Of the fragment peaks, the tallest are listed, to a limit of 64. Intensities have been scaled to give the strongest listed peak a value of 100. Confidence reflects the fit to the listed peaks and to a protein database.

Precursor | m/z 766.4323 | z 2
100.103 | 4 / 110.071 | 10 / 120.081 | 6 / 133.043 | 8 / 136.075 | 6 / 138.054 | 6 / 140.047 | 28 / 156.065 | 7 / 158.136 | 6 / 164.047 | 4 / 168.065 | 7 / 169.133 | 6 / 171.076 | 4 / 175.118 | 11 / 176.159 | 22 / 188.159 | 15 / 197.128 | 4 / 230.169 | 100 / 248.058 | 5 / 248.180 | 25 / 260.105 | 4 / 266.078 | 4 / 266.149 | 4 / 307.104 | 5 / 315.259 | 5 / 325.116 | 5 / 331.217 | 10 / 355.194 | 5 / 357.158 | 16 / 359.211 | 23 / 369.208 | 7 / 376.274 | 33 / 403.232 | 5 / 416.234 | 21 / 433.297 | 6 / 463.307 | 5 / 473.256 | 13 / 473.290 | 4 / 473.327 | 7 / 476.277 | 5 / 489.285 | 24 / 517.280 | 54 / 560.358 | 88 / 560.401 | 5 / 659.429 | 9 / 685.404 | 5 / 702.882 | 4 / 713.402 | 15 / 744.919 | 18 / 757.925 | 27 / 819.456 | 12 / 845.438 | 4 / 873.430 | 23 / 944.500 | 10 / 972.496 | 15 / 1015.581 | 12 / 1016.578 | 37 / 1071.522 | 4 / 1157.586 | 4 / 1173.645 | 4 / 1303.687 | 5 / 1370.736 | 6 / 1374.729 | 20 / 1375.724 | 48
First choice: [TMT6plex]-EGTPVC[Carbamidomethyl]VPSK[TMT6plex]
Match probability: 99%
Other contenders: none in contention
Modified residues: a TMT 6/10/11-plex tag on the N-terminus, carbamidomethylation on C6 and a TMT 6/10/11-plex tag on K10
Chemical formula: C61[13C]8H116N14[15N]2O20S
Precursor error: +1.2 ppm
Bond coverage: 8 of 9
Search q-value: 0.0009
From protein: Uncharacterized protein (NEMVEDRAFT_v1g168575, A7SBA3)
Residues whose order the peaks leave open: P4-V5
Identified fragments: 376.274: y1 +K[TMT6plex], 463.307: y2 +S, 560.358: y3 +P, 659.429: y4 +V, 819.456: y5 +C[Carbamidomethyl], 1015.581: y7 +PV, 1173.645: y9 +GT, 359.211: b1 +[TMT6plex]-E, 416.234: b2 +G, 517.280: b3 +T, 713.402: b5 +PV, 873.430: b6 +C[Carbamidomethyl], 972.496: b7 +V, 331.217: a1, 489.285: a3, 685.404: a5, 845.438: a6, 944.500: a7, 169.133: int(PV-28), 197.128: int(PV), 260.105: int(VC[Carbamidomethyl]), 355.194: int(GTPV), 357.158: int(PVC[Carbamidomethyl]), 133.043: C(cam) immonium, 230.169: tag ion

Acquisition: The origin of the sample is Nematostella vectensis. Recorded for this sample: material: decellularized mesoglea (extracellular matrix). Digested with trypsin. Measurements were performed with Q Exactive as the instrument.